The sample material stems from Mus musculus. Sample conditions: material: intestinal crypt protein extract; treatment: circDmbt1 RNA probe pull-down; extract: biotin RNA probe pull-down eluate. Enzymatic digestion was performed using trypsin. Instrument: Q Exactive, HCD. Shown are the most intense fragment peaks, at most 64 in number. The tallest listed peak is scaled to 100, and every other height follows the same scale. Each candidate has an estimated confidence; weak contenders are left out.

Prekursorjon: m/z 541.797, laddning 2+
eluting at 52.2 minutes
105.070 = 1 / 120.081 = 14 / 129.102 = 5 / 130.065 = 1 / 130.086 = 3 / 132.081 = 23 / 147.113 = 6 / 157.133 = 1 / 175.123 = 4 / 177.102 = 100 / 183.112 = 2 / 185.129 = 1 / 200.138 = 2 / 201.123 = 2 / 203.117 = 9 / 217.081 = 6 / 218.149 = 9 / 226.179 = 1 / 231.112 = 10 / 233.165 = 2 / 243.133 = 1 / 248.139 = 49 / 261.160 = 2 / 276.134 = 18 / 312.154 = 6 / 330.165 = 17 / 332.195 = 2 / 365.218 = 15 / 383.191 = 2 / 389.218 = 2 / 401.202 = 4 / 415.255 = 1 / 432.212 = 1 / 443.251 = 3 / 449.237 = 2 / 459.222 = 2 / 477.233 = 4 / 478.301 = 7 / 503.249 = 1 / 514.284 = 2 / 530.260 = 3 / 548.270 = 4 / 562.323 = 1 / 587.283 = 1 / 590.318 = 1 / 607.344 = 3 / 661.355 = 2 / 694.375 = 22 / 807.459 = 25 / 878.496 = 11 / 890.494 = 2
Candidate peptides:
  [+57.0215]-FAISELFAK (confidence 0.90)
PTMs: carbamidomethylation on the N-terminus; Formula: C52H79N11O14; Calculated mass: 1081.5808 Da; Bonds covered: 8 of 8; Taxon: Mus musculus; Precursor neutral mass: 1081.579 Da
Labelled peaks:
120.08  F immonium
129.10  y1-18
130.09  y1-17
147.11  y1
157.13  int. AI-28
177.10  a1
185.13  int. AI
200.14  y2-18
201.12  y2-17
217.08  int. SE
218.15  y2
233.17  int. LF-28
243.13  int. EL
248.14  a2
261.16  int. LF
276.13  b2
312.15  int. ISE-18
330.17  int. ISE
332.20  int. LFA
365.22  y3
389.22  b3
401.20  int. AISE
443.25  int. ISEL
477.23  int. SELF
478.30  y4
587.28  b5-18
590.32  y5-17
607.34  y5
694.38  y6
807.46  y7
878.50  y8